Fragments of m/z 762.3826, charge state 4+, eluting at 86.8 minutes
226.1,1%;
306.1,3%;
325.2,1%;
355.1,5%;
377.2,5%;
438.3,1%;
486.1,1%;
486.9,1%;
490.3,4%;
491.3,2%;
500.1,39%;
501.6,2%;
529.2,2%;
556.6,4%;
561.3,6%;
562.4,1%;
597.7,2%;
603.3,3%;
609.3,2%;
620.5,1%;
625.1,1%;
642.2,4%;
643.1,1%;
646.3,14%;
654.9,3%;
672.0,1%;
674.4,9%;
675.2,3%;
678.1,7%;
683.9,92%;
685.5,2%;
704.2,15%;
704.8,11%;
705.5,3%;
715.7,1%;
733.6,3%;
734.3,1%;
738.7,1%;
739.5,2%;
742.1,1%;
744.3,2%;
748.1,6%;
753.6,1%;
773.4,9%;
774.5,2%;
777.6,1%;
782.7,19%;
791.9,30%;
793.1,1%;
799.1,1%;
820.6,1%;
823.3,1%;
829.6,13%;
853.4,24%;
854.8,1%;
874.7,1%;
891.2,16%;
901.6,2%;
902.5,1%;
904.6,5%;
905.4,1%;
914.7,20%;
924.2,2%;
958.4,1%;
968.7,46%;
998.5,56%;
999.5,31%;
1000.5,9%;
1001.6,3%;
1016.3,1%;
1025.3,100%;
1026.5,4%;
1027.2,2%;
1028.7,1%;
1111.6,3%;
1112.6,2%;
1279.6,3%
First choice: (+229.16)-EC(+57.02)SHYC(+57.02)ELVSSPEQIPQVLAIAMR
Match probability: 0.99
Competing matches: none
Chemical formula: C128[13C]4H213N34[15N]O41S3
Calculated monoisotopic mass: 3045.4925 Da
Bond coverage: 12 of 23
Taxon: Escherichia coli
What each peak is:
306.1  y_2
377.2  y_3
490.3  y_4
500.1  y_9(2+)
561.3  y_5
562.4  y_5 isotope
654.9  b_8(2+)
674.4  y_6
675.2  y_6 isotope
704.2  b_9(2+)
733.6  y_13(2+)
773.4  y_7
774.5  y_7 isotope
904.6  b_13(2+)
968.7  b_14(2+)
998.5  y_9
999.5  y_9 isotope
1025.3  b_15(2+)
1111.6  y_10
1112.6  y_10 isotope

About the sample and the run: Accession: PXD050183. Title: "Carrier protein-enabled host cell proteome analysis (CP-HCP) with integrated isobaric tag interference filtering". The origin of the sample is Escherichia coli. Conditions of this sample: strain: DH5-alpha; material: cell lysate digest; medium: LB broth. For digestion, trypsin was used. Fragment spectra were generated by CID and measured on Orbitrap Fusion. Fragment m/z values are accurate only to about 0.5.